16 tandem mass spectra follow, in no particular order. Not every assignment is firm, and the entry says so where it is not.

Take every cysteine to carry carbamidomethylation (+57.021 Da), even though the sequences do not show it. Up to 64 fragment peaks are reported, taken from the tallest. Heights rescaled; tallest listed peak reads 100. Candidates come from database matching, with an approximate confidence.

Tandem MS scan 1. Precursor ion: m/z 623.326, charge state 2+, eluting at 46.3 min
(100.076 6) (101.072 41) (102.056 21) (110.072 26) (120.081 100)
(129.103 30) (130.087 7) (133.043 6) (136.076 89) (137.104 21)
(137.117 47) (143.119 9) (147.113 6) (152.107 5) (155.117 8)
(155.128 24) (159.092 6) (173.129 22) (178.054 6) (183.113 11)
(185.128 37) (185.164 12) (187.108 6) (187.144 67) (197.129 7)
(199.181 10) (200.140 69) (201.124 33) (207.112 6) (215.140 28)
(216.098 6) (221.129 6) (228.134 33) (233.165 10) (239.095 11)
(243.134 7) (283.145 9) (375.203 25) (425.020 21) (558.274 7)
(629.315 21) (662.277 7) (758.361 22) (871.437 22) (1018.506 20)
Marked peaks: {"155.128": "y1", "558.274": "y5", "629.315": "y6", "758.361": "y7", "871.437": "y8", "1018.506": "y9", "228.134": "b2", "375.203": "b3", "137.117": "y1-H2O", "200.140": "a2", "102.056": "imm(E)", "120.081": "imm(F)", "133.043": "imm(C(cam))"}
Best match: NLFIEAGCSVK(+8.01)
Estimated confidence: 0.99
Elemental formula: C48[13C]6H88N12[15N]2O17S | Protein match: Polypyrimidine tract-binding protein 3 (PTBP3, O95758) | Neutral mass: 1244.637 Da

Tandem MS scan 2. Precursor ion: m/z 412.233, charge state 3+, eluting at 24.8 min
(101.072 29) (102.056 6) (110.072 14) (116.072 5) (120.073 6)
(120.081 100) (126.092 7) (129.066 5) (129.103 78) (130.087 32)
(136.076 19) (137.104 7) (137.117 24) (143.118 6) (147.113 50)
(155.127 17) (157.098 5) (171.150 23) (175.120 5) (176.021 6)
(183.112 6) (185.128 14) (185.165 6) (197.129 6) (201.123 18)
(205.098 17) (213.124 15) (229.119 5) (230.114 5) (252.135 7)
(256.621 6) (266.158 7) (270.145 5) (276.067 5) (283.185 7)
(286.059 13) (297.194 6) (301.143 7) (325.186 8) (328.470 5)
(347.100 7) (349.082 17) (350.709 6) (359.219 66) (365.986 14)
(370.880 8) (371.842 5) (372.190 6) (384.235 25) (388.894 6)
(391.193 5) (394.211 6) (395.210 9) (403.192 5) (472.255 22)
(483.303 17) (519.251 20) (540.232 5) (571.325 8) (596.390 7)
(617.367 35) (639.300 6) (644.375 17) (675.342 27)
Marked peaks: {"155.127": "y1", "283.185": "y2", "384.235": "y3", "483.303": "y4", "596.390": "y5", "540.232": "b5", "639.300": "b6", "137.117": "y1-H2O", "266.158": "y2-NH3", "101.072": "imm(Q)"}
Best match: GK(+8.01)DCAVIVTQK(+8.01)
Estimated confidence: 0.90
Elemental formula: C39[13C]12H91N11[15N]4O17S | Protein match: Proteasome subunit alpha type-6 (PSMA6, P60900) | Neutral mass: 1233.677 Da

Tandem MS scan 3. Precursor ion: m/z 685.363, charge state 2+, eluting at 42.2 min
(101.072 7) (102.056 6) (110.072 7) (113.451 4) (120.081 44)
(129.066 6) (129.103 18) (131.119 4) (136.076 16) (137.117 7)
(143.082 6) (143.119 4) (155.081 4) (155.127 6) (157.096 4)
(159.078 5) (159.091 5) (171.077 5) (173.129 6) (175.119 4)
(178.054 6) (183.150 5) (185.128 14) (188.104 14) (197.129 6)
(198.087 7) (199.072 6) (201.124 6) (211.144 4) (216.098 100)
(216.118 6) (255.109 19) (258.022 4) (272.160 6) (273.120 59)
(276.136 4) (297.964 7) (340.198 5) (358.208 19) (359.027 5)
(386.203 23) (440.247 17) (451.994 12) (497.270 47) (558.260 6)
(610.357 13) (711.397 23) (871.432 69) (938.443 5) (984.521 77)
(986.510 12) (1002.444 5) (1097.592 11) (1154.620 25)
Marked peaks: {"185.128": "y1", "272.160": "y2", "440.247": "y4", "497.270": "y5", "610.357": "y6", "711.397": "y7", "871.432": "y8", "984.521": "y9", "1097.592": "y10", "1154.620": "y11", "216.098": "b2", "273.120": "b3", "386.203": "b4", "198.087": "b2-H2O", "199.072": "b2-NH3", "255.109": "b3-H2O", "188.104": "a2", "358.208": "a4", "155.081": "GP internal", "159.078": "TG internal"}
Best match: NTGIICTIGPASR(+10.01)
Estimated confidence: 0.99
Elemental formula: C50[13C]6H98N14[15N]4O19S | Protein match: Pyruvate kinase PKM (PKM, P14618) | Neutral mass: 1368.711 Da

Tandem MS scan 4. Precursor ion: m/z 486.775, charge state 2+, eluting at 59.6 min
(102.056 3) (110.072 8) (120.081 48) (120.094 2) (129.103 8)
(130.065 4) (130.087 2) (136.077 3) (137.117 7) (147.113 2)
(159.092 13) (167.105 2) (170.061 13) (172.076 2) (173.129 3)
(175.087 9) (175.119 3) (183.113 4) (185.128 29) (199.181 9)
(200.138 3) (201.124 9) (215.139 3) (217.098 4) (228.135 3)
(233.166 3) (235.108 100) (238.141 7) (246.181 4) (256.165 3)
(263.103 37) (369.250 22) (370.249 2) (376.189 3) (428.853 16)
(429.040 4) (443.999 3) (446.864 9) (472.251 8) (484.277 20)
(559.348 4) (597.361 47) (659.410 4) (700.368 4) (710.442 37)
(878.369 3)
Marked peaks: {"185.128": "y1", "256.165": "y2", "369.250": "y3", "484.277": "y4", "597.361": "y5", "710.442": "y6", "263.103": "b2", "376.189": "b3", "235.108": "a2", "120.081": "imm(F)"}
Best match: DFLLDIAR(+10.01)
Estimated confidence: 0.99
Elemental formula: C38[13C]6H71N7[15N]4O13 | Neutral mass: 971.535 Da

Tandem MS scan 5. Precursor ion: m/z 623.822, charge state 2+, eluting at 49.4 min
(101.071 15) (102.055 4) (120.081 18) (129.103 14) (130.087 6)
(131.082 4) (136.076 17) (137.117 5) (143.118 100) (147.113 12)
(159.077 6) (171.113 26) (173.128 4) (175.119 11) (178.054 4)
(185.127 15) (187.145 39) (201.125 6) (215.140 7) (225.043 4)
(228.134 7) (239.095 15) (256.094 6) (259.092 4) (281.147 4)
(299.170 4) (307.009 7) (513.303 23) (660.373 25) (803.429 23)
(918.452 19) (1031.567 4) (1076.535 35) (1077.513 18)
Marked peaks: {"185.127": "y1", "299.170": "y2", "513.303": "y4", "1076.535": "y9", "171.113": "b2", "143.118": "a2"}
Best match: AVSDTLM(+15.99)TINR(+10.01)
Estimated confidence: 0.45
Not ruled out: something unlisted (0.55)
Neutral mass: 1245.629 Da

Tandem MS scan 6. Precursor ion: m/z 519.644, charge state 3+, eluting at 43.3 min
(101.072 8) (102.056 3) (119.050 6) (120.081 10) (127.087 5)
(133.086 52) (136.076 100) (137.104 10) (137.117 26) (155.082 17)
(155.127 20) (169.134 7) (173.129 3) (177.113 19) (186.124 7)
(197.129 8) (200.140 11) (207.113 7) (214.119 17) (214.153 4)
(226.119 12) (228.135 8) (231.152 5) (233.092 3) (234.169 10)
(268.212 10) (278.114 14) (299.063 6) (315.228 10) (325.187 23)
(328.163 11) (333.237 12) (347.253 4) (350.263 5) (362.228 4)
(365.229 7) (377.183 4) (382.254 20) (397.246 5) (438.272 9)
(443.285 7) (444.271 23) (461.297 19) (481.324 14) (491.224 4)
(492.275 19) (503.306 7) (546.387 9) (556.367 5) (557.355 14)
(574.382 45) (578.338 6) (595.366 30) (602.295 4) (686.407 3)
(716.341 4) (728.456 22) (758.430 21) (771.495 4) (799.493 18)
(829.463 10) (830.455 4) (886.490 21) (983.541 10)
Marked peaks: none made
Best match: no confident match
Neutral mass: 1555.910 Da

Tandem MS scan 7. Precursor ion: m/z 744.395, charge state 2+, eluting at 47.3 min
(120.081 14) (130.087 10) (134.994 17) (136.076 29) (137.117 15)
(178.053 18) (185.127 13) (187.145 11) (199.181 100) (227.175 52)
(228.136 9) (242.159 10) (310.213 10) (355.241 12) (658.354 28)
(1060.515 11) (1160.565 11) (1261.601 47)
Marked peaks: {"242.159": "y2", "355.241": "y3", "658.354": "y6", "1160.565": "y10", "1261.601": "y11", "227.175": "b2", "137.117": "y1-H2O", "310.213": "b3-H2O", "199.181": "a2"}
Best match: ILTTNTWSSELSK(+8.01)
Estimated confidence: 0.85
Not ruled out: something unlisted (0.15)
Elemental formula: C59[13C]6H106N14[15N]2O23 | Protein match: UDP-glucose 6-dehydrogenase (UGDH, O60701) | Neutral mass: 1486.775 Da

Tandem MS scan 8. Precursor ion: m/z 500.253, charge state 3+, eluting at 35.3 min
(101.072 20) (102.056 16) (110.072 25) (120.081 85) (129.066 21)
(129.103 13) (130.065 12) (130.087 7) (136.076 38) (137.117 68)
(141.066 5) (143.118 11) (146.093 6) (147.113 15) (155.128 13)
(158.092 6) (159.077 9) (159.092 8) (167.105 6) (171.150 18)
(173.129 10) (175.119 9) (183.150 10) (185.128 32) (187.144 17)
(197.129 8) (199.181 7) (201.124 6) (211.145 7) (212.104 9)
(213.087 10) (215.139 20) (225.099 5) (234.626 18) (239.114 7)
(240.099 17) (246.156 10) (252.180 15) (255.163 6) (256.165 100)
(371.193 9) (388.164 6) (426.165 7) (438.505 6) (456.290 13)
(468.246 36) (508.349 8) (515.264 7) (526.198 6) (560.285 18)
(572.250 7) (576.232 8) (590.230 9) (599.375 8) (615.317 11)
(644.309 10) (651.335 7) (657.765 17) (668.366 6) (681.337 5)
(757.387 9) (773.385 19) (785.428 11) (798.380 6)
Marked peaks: {"185.128": "y1", "256.165": "y2", "371.193": "y3", "468.246": "y4", "234.626": "y4^2", "615.317": "y5", "773.385": "y7", "239.114": "b2-H2O", "240.099": "b2-NH3", "426.165": "b4-NH3", "572.250": "b5-H2O", "101.072": "a1", "102.056": "imm(E)", "120.081": "imm(F)"}
Best match: QQEGFK(+8.01)GTFPDAR(+10.01)
Estimated confidence: 0.99
Elemental formula: C53[13C]12H97N13[15N]6O21 | Protein match: Non-POU domain-containing octamer-binding protein (NONO, Q15233) | Neutral mass: 1497.737 Da

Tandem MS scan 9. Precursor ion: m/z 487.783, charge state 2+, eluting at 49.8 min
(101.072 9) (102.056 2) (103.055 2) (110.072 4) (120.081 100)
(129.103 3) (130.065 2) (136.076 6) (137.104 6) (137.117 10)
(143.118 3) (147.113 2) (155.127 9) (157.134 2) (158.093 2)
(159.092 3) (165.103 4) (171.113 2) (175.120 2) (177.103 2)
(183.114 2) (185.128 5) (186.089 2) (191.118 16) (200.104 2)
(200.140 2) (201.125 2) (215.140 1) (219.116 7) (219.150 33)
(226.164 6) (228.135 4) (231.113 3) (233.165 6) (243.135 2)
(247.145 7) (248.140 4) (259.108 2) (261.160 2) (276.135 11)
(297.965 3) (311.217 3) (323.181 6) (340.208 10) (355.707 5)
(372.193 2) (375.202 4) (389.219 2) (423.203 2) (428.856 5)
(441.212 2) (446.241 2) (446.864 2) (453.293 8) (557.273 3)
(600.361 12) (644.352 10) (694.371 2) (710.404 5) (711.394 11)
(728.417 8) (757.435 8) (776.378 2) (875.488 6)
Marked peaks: {"155.127": "y1", "226.164": "y2", "340.208": "y3", "453.293": "y4", "600.361": "y5", "728.417": "y6", "875.488": "y7", "247.145": "b2", "375.202": "b3", "137.117": "y1-H2O", "323.181": "y3-NH3", "711.394": "y6-NH3", "219.150": "a2", "158.093": "NA-CO internal", "186.089": "NA internal", "200.140": "LN-CO internal", "228.135": "LN internal", "233.165": "FL-CO internal", "248.140": "FQ-CO internal", "261.160": "FL internal", "276.135": "FQ internal", "389.219": "QFL internal", "423.203": "FQF internal", "446.241": "FLNA internal", "101.072": "imm(Q)", "120.081": "imm(F)"}
Best match: VFQFLNAK(+8.01)
Estimated confidence: 0.99
Elemental formula: C41[13C]6H71N9[15N]2O11 | Protein match: Large ribosomal subunit protein eL24 (RPL24, P83731) | Neutral mass: 973.551 Da

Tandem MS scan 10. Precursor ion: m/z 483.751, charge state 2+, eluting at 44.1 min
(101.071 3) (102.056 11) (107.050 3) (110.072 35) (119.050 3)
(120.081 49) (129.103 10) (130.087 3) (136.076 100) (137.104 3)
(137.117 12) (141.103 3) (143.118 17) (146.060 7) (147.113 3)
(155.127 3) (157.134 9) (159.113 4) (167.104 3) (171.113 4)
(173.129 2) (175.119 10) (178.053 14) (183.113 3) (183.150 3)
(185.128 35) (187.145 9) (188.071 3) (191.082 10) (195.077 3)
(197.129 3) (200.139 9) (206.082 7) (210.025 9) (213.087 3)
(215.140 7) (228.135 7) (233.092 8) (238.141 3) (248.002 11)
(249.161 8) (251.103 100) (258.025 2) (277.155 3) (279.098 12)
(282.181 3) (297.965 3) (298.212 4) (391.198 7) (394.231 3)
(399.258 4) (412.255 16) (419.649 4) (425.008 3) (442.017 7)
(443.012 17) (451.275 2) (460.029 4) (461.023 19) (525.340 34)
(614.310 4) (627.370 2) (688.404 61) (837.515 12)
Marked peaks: {"185.128": "y1", "298.212": "y2", "412.255": "y3", "525.340": "y4", "688.404": "y5", "279.098": "b2", "251.103": "a2", "200.139": "IN-CO internal", "228.135": "IN internal", "249.161": "YI-CO internal", "277.155": "YI internal", "391.198": "YIN internal", "136.076": "imm(Y)"}
Best match: DYYINIR(+10.01)
Estimated confidence: 0.98
Elemental formula: C38[13C]6H65N7[15N]4O13 | Protein match: ATP-dependent RNA helicase DHX15 (DHX15, O43143) | Neutral mass: 965.487 Da

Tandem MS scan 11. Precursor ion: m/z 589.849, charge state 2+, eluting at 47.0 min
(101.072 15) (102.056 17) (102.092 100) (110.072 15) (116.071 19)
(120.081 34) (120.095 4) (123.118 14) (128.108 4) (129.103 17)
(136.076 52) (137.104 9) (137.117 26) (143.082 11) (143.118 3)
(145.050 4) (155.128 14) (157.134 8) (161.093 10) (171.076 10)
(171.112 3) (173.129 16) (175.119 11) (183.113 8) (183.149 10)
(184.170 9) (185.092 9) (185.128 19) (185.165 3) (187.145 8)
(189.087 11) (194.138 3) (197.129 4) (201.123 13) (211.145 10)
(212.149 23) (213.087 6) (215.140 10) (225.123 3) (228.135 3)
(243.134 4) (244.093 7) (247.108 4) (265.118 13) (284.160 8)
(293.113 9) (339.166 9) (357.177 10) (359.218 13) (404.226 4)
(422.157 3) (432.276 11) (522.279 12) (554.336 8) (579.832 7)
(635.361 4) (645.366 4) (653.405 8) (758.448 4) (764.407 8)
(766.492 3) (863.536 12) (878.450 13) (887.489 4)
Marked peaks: {"155.128": "y1", "554.336": "y5", "653.405": "y6", "766.492": "y7", "863.536": "y8", "432.276": "y8^2", "201.123": "b2", "137.117": "y1-H2O", "183.113": "b2-H2O", "173.129": "a2"}
Best match: LSDPIVNTLAK(+8.01)
Estimated confidence: 0.90
Elemental formula: C46[13C]6H91N11[15N]2O17 | Protein match: S-phase kinase-associated protein 2 (SKP2, Q13309) | Neutral mass: 1177.683 Da

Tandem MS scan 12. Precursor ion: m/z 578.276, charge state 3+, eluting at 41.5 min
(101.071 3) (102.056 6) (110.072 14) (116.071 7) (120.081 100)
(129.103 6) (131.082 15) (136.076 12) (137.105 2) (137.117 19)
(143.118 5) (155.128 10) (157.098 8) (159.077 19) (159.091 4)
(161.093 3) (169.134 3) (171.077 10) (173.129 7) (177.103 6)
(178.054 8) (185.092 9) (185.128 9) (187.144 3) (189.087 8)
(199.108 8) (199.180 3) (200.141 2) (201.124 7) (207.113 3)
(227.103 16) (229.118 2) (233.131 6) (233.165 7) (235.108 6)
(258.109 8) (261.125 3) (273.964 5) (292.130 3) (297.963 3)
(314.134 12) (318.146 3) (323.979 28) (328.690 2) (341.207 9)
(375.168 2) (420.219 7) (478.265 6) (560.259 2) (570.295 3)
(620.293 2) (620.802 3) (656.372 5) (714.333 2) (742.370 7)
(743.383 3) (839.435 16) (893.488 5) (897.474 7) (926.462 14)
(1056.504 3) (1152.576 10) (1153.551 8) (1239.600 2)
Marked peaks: {"155.128": "y1", "341.207": "y2", "478.265": "y3", "742.370": "y5", "839.435": "y6", "420.219": "y6^2", "926.462": "y7", "1152.576": "y9", "1239.600": "y10", "620.293": "y10^2", "714.333": "y12^2", "159.077": "b2", "137.117": "y1-H2O", "375.168": "b4-H2O", "131.082": "a2", "157.098": "SP-CO internal", "161.093": "ST-CO internal", "171.077": "ST-H2O internal", "185.092": "SP internal", "189.087": "ST internal", "199.108": "PE-CO internal", "207.113": "FS-CO internal", "227.103": "PE internal", "233.131": "PY-CO internal", "235.108": "FS internal", "261.125": "PY internal", "292.130": "GFS internal", "314.134": "SPE internal", "102.056": "imm(E)", "110.072": "imm(H)", "120.081": "imm(F)", "136.076": "imm(Y)", "159.091": "imm(W)"}
Best match: TGFSTSPESPYTHWK(+8.01)
Estimated confidence: 0.99
Elemental formula: C73[13C]6H109N17[15N]2O25 | Protein match: Protein arginine N-methyltransferase 1 (PRMT1, Q99873) | Neutral mass: 1731.806 Da

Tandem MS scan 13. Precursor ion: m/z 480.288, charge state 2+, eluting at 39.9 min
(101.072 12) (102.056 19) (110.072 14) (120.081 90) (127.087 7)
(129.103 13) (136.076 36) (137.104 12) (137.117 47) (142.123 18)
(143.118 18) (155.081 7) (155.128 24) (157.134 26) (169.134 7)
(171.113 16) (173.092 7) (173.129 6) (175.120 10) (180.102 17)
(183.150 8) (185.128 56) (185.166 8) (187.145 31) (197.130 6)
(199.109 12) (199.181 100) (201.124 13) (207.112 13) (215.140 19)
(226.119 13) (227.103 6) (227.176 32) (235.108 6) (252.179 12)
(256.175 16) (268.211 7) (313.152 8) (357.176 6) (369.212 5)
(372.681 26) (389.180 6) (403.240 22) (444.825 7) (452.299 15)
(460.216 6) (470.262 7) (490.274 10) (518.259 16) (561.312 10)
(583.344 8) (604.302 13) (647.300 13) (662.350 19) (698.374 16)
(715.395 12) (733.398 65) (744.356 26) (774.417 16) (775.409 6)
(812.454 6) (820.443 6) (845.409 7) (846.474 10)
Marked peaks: {"155.128": "y1", "256.175": "y2", "403.240": "y3", "490.274": "y4", "561.312": "y5", "662.350": "y6", "733.398": "y7", "846.474": "y8", "227.176": "b2", "137.117": "y1-H2O", "715.395": "y7-H2O", "199.181": "a2", "120.081": "imm(F)"}
Best match: LLATASFTK(+8.01)
Estimated confidence: 0.99
Elemental formula: C38[13C]6H74N8[15N]2O13 | Protein match: Protein ELYS (AHCTF1, Q8WYP5) | Neutral mass: 958.561 Da

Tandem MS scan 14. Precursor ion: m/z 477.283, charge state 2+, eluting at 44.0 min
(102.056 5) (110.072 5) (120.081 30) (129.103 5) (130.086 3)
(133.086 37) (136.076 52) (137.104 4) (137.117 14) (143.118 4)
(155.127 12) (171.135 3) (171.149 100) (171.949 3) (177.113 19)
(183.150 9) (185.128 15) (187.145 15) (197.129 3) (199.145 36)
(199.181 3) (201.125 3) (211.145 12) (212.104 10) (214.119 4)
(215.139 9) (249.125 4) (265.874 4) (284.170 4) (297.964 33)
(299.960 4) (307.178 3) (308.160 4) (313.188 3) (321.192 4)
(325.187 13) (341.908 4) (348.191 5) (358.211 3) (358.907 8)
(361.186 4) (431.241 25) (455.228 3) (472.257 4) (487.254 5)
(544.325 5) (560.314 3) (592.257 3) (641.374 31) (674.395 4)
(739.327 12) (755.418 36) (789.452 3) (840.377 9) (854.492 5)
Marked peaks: {"155.127": "y1", "284.170": "y2", "431.241": "y3", "544.325": "y4", "641.374": "y5", "321.192": "y5^2", "755.418": "y6", "854.492": "y7", "199.145": "b2", "313.188": "b3", "137.117": "y1-H2O", "171.149": "a2", "183.150": "PL-CO internal", "211.145": "PL internal", "212.104": "NP internal", "214.119": "VN internal", "325.187": "NPL internal", "358.211": "PLF internal", "472.257": "NPLF internal", "487.254": "PLFE internal", "102.056": "imm(E)", "120.081": "imm(F)"}
Best match: VVNPLFEK(+8.01)
Estimated confidence: 0.99
Elemental formula: C39[13C]6H72N8[15N]2O12 | Protein match: Large ribosomal subunit protein eL8 (RPL7A, P62424) | Neutral mass: 952.551 Da

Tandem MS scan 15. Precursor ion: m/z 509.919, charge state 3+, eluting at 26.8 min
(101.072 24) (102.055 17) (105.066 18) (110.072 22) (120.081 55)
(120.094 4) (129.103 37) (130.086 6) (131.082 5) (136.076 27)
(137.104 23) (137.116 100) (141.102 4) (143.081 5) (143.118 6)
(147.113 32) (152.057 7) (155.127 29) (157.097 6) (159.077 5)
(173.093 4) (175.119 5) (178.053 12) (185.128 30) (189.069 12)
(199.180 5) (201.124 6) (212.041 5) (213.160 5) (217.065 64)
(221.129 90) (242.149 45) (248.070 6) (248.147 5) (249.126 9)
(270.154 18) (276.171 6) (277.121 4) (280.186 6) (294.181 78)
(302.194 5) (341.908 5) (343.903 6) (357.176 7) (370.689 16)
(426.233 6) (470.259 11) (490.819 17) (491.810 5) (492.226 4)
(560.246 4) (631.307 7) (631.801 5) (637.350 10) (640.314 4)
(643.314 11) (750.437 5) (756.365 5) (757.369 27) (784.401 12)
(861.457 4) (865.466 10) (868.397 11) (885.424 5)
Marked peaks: {"185.128": "y1", "242.149": "y2", "357.176": "y3", "470.259": "y4", "757.369": "y7", "885.424": "y8", "640.314": "y11^2", "249.126": "b2", "643.314": "b5", "868.397": "y8-NH3", "631.307": "y11-H2O^2", "631.801": "y11-NH3^2", "221.129": "a2", "101.072": "imm(Q)", "102.055": "imm(E)", "120.081": "imm(F)"}
Best match: TFEEK(+8.01)QGTEIDGR(+10.01)
Estimated confidence: 0.99
Elemental formula: C51[13C]12H100N12[15N]6O25 | Protein match: Nucleolin (NCL, P19338) | Neutral mass: 1526.735 Da

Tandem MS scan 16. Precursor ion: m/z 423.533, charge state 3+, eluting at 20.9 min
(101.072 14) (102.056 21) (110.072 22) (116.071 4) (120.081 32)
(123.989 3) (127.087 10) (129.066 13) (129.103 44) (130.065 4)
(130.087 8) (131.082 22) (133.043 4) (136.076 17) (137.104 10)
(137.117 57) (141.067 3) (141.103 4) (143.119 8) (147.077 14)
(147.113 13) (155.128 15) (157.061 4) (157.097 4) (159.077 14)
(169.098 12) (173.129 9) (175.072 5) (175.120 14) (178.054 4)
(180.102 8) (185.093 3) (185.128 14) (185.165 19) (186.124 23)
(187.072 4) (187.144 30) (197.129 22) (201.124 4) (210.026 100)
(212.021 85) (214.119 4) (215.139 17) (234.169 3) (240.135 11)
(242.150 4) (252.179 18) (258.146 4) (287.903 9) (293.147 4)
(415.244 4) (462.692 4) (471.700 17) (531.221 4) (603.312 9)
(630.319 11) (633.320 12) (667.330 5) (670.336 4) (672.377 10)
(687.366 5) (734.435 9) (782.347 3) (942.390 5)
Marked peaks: {"185.128": "y1", "242.150": "y2", "531.221": "y4", "667.330": "y5", "782.347": "y6", "942.390": "y7", "471.700": "y7^2", "214.119": "b2", "462.692": "y7-H2O^2", "186.124": "a2", "102.056": "imm(E)", "133.043": "imm(C(cam))"}
Best match: NVICDK(+8.01)CEGR(+10.01)
Estimated confidence: 0.85
Not ruled out: something unlisted (0.15)
Elemental formula: C36[13C]12H83N11[15N]6O18S2 | Protein match: DnaJ homolog subfamily A member 1 (DNAJA1, P31689) | Neutral mass: 1267.577 Da

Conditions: Recorded for this sample: organism: Homo sapiens; hepatitis C virus; strain: Huh7.5; material: cell lysate streptavidin pull-down; extract: biotinylated proteins, streptavidin enrichment, in-gel trypsin digest. The digesting enzyme was trypsin. How were the spectra acquired? On Q Exactive, using HCD.